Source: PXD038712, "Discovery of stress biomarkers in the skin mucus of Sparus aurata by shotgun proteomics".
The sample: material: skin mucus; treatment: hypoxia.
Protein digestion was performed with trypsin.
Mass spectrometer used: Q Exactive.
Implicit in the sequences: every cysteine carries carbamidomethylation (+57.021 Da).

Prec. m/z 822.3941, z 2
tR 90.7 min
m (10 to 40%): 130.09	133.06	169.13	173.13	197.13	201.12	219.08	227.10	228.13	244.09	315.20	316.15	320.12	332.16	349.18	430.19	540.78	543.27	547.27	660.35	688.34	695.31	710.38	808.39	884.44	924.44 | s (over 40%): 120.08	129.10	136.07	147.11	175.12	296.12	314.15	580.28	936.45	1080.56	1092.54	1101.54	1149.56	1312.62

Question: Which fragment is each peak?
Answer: 175.12 [y1 +R]; 580.28 [y4 +NQY]; 695.31 [y5 +D]; 808.39 [y6 +L]; 936.45 [y7 +Q]; 1092.54 [y9 +GV]; 1149.56 [y10 +G]; 1312.62 [y11 +Y]; 201.12 [b2 +LS]; 332.16 [b3 +M]; 314.15 [b3-H2O]; 173.13 [a2]; 219.08 [internal-SM]; 228.13 [internal-VQ]; 136.07 [imm. Y]

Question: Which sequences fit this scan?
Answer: {"LSMYGGVQLDNQYR": "confident, 99%"}

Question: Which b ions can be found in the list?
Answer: b2 and b3.